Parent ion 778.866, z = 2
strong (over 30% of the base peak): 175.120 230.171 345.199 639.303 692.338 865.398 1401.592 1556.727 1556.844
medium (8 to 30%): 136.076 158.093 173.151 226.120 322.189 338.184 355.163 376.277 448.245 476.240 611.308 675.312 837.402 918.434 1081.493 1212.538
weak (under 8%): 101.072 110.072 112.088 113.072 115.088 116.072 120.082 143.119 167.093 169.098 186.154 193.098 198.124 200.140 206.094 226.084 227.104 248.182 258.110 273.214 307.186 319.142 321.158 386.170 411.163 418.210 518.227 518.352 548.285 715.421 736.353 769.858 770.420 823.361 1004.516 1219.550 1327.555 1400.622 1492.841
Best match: (+229.16)-DMYPEPQEYR, probability 99%
Molecular formula: C66[13C]4H102N15[15N]O22S
Calculated mass: 1555.7180 Da
Share of listed intensity explained: 71%
Backbone bonds with an ion: 7 of 9
Source protein: Pantothenate synthetase (panC, Q0K7I6)
Location: 93-102
Taxon: Cupriavidus necator
Labelled peaks: 101.072: imm(Q), 112.088: imm(R-NH3), 136.076: imm(Y), 158.093: y1-NH3, 175.120: y1, 198.124: internal-PQ-CO, 226.120: internal-PQ, 227.104: internal-PE, 230.171: cleaved tag, 258.110: internal-QE, 321.158: y2-NH3, 338.184: y2, 345.199: b1, 355.163: internal-EPQ, 448.245: a2, 476.240: b2, 518.227: internal-PQEY, 611.308: a3, 639.303: b3, 675.312: y5-NH3, 692.338: y5, 736.353: b4, 769.858: precursor-H2O^2+, 837.402: a5, 865.398: b5, 918.434: y7, 1081.493: y8, 1212.538: y9, 1219.550: b8, 1556.727: precursor

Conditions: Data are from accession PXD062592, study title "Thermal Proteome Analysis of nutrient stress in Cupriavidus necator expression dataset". The origin of the sample is Cupriavidus necator H16. Recorded for this sample: strain: H16; material: cells. Protease: trypsin. The instrument used was Q Exactive. Fragments with a clear isotope pattern were recalculated as singly charged ions.